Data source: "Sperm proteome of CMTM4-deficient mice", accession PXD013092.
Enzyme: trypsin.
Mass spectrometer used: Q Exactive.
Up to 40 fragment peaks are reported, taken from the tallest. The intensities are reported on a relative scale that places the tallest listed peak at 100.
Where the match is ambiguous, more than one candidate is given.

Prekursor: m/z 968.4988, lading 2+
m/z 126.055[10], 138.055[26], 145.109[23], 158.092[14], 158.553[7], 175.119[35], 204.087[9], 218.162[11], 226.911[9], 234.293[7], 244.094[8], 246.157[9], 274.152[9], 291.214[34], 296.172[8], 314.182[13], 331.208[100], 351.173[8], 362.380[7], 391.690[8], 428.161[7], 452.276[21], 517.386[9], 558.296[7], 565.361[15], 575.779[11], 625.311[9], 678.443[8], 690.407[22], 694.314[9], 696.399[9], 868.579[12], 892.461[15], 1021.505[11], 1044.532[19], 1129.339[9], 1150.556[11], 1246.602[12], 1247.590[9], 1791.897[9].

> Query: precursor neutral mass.
Result 1934.983 Da; calc: (m/z − 1.00728) × 2.

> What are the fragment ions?
175.119 y_1 +R, 331.208 y_3 +GV, 1044.532 y_9, 1246.602 y_11 +SD, 246.157 b_1 +[iTRAQ4plex]-T, 690.407 b_4 +K[iTRAQ4plex]GD, 892.461 b_6 +SD, 1021.505 b_7 +E, 1150.556 b_8 +E, 575.779 b_8 2+, 625.311 b_9 2+ +V, 158.092 y_1-NH3, 314.182 y_3-NH3, 218.162 a_1, 244.094 internal-QD, 145.109 intact tag

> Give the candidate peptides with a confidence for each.
[iTRAQ4plex]-TK[iTRAQ4plex]GDSDEEVIQDGVR
Probability: 0.99

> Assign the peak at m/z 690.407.
The identity of the m/z 690.407 peak is b_4: the first 4 residues (TKGD), charge 1+.